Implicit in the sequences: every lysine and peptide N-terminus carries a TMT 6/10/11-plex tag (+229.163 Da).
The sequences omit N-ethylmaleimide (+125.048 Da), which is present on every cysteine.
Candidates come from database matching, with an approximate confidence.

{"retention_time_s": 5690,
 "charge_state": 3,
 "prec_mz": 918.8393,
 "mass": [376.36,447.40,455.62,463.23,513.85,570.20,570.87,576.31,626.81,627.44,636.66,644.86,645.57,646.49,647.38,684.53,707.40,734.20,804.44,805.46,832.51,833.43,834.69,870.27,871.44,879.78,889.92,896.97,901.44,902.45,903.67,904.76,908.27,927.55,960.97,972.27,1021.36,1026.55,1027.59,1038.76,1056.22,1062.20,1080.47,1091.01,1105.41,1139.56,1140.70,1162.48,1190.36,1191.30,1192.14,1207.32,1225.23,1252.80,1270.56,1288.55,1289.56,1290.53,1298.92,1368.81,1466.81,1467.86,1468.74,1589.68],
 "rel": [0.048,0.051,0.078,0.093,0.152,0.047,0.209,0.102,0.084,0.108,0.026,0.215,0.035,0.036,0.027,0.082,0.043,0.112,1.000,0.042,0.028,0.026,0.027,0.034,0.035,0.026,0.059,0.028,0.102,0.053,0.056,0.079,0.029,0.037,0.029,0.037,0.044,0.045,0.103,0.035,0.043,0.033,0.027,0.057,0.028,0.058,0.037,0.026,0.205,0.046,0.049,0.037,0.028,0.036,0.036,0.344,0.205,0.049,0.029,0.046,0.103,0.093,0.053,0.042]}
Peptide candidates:
1. LVGQGATAVLLDVPDS[Formyl]EGEAQAK (0.85)
2. other (0.15)
Modifications: formylation on S16
Calculated monoisotopic mass: 2753.4853 Da
Precursor mass error: +3.9 ppm
Share of listed intensity explained: 41%
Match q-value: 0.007
Protein: 3-hydroxyacyl-CoA dehydrogenase type-2 (Hsd17b10, A2AFQ2)
Location: 30-52
Species: Mus musculus
Order taken from the database: L1-Q4, G5-A8, D12-V13, P14-E17, G18-E19, A20-Q21
Peak labels:
- 376.36: y1
- 447.40: y2
- 646.49: y4
- 832.51: y6
- 1288.55: y10
- 644.86: y10++
- 627.44: b4
- 927.55: b8
- 1026.55: b9
- 513.85: b9++
- 1139.56: b10
- 1252.80: b11
- 626.81: b11++
- 1466.81: b13
- 734.20: b13++
- 1190.36: b22++
- 1270.56: y10-H2O
- 684.53: b12++ or b5
- 1140.70: b10 isotope
- 1289.56: y10 isotope
- 1467.86: b13 isotope

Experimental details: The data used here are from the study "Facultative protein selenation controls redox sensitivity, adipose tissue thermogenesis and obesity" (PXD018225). Taxon: Mus musculus. Digested with trypsin. Acquisition details: instrument LTQ Orbitrap Velos, fragmentation CID. Fragments were measured at unit resolution, so match them within 0.5 m/z.